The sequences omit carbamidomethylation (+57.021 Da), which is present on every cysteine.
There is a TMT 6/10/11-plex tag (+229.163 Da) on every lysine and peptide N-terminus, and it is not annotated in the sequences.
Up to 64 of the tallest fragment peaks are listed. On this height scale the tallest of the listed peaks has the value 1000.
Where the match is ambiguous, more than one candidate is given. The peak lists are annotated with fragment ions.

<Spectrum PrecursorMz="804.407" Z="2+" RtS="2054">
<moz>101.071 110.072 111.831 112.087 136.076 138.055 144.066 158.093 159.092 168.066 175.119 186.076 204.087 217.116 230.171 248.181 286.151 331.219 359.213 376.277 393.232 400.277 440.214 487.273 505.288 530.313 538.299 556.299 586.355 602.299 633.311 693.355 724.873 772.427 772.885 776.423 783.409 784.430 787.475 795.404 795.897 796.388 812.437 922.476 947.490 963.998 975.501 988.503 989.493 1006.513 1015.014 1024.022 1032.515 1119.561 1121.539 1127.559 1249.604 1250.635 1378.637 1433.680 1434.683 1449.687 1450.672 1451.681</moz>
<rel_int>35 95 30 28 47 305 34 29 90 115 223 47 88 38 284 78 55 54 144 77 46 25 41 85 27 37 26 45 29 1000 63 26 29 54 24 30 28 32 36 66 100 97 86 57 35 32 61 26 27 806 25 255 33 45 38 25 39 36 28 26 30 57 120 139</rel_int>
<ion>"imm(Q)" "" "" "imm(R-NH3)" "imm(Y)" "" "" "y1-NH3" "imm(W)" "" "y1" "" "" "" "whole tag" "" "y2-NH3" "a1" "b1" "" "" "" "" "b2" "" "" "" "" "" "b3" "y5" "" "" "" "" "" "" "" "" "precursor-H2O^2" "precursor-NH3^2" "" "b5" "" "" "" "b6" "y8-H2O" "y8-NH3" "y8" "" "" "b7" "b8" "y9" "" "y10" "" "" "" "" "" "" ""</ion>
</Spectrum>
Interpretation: EQDPLYGSWQR
Assignment confidence: 99%
Could also be: n/a
Mods: only the fixed ones | Monoisotopic mass: 1606.7943 Da

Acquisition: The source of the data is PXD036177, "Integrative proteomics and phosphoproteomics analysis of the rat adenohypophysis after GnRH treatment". Taxonomy: Rattus norvegicus. Conditions of this sample: material: adenohypophysis; multiplexed conditions: negative control and GnRH (gonadorelin) treated. Peptides were generated by digestion with trypsin. Spectra were acquired by HCD fragmentation; the instrument was Q Exactive HF.